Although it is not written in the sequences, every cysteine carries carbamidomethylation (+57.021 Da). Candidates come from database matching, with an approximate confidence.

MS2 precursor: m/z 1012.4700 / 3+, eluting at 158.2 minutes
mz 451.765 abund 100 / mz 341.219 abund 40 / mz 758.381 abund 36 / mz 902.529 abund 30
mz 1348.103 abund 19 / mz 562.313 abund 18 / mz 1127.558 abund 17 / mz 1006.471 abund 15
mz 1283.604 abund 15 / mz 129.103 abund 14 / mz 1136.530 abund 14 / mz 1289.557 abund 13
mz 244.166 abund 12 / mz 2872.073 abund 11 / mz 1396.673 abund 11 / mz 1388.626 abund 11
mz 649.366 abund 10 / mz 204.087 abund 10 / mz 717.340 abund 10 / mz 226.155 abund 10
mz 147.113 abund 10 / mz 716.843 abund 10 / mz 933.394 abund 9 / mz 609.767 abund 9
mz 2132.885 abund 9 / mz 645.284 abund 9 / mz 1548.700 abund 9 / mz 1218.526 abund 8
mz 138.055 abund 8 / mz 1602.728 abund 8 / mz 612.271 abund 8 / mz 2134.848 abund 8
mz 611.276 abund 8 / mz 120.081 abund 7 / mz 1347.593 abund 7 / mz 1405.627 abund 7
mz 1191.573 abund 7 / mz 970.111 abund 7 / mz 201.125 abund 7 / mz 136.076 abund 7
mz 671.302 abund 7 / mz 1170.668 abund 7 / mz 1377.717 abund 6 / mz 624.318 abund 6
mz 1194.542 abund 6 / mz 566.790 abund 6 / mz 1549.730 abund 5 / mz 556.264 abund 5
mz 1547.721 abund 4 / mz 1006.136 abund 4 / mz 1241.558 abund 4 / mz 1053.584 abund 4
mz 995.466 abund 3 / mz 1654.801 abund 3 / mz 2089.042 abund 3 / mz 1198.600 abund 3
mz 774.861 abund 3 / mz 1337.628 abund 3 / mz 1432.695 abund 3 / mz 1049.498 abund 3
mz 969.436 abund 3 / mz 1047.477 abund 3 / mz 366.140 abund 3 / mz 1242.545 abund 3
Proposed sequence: KPSAGDDFDLGDAVVDGEN[+0.9840]DDPRPPNPPK
Certainty: 0.99
Could also be: none found
PTMs: deamidation on N19; Elemental formula: C129H195N35O50; Calculated monoisotopic mass: 3034.3792 Da; Matched intensity: 60%; Taxon: Homo sapiens; Precursor neutral mass: 3034.388 Da; Residues the ladder does not order: K1-P2, S3-D6, F8-D9, G11-D12, G17-N19, P22-R23, P25-N26
Explained peaks:
mz,ion
120.081,imm F
129.103,y1-H2O+
147.113,y1+
226.155,b2+
244.166,y2+
341.219,y3+
451.765,y8++
556.264,b6+
562.313,internal PRPPN
566.790,y10++
609.767,b12++
645.284,b13++
649.366,y6+
671.302,b7+
717.340,y13++
774.861,y14++
902.529,y8+
933.394,b9+
995.466,y19++
1006.471,precursor-H2O+++
1218.526,b12+
1242.545,b24++
1289.557,b13+
1348.103,b26++
1388.626,b14+
1405.627,y27++
1548.700,y14+
1602.728,b16+

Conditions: The sample material stems from Homo sapiens. Experimental condition: material: cells; extract: HLA class I bound peptides (immunoprecipitation); fraction: SCX fraction 1. Acquired with HCD fragmentation.